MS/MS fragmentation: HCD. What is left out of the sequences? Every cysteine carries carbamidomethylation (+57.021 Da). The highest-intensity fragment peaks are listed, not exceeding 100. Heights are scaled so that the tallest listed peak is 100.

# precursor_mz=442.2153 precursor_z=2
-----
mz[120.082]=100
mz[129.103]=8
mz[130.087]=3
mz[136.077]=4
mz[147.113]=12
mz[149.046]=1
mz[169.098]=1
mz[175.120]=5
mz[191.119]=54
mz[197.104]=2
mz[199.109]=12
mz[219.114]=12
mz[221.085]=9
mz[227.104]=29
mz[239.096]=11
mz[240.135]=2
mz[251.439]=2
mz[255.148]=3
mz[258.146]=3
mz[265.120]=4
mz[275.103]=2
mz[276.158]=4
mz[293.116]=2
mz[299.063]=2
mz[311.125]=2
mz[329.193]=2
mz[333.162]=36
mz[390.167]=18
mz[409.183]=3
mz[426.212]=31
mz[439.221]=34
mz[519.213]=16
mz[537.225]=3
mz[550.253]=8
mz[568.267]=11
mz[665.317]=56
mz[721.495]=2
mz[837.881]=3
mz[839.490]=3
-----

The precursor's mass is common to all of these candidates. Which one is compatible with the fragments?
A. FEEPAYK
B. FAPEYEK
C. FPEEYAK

B; FAPEYEK. Totals of matched b and y ions: 1 for A, 7 for B and 1 for C.

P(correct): 0.99
Peak identities:
- 147.113: y1
- 276.158: y2
- 439.221: y3
- 568.267: y4
- 665.317: y5
- 333.162: y5(2+)
- 219.114: b2
- 129.103: y1-18
- 130.087: y1-17
- 258.146: y2-18
- 550.253: y4-18
- 191.119: a2
- 169.098: int. AP
- 199.109: int. PE-28
- 227.104: int. PE
- 265.120: int. EY-28
- 275.103: int. EY-18
- 293.116: int. EY
- 390.167: int. PEY
- 519.213: int. PEYE
- 120.082: F immonium
- 136.077: Y immonium